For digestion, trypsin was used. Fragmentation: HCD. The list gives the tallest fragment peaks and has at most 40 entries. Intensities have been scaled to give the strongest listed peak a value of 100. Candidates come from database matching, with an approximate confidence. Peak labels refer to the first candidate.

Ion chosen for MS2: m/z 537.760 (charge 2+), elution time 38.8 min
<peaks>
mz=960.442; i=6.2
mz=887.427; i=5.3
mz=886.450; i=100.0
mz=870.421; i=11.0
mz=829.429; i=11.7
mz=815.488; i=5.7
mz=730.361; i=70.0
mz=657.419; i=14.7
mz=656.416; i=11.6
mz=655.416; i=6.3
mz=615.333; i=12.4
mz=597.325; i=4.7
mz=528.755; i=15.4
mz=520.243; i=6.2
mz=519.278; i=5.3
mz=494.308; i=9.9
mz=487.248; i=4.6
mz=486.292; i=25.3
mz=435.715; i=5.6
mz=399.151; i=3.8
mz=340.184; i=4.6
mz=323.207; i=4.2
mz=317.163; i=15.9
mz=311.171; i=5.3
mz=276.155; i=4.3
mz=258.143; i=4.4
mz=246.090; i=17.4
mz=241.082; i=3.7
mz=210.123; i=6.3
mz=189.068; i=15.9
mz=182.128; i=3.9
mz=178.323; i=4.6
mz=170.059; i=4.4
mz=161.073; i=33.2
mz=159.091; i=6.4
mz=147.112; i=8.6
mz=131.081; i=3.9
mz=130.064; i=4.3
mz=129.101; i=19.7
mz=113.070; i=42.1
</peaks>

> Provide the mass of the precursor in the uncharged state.
Evaluating 2 × (m/z − 1.00728) gives 1073.505 Da.

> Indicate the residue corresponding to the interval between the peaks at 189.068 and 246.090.
Between the peaks lies a gap of 57.022, matching glycine (G), for which the residue mass is 57.021.

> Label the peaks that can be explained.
{"y(1) +K": 147.112, "y(2) +E": 276.155, "y(4) +PL": 486.292, "y(5) +E": 615.333, "y(6) +D": 730.361, "y(7) +V": 829.429, "y(8) +G": 886.450, "b(2) +GM": 189.068, "b(3) +G": 246.090, "y(1)-H2O": 129.101, "y(2)-H2O": 258.143, "y(5)-H2O": 597.325, "a(2)": 161.073, "parent-H2O^2": 528.755, "int(EPL)": 340.184}

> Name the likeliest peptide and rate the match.
GMGVDEPLEK
Estimated probability: 99%

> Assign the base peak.
That's y(8) at m/z 886.450, in other words the last 8 residues (GVDEPLEK), charge 1+.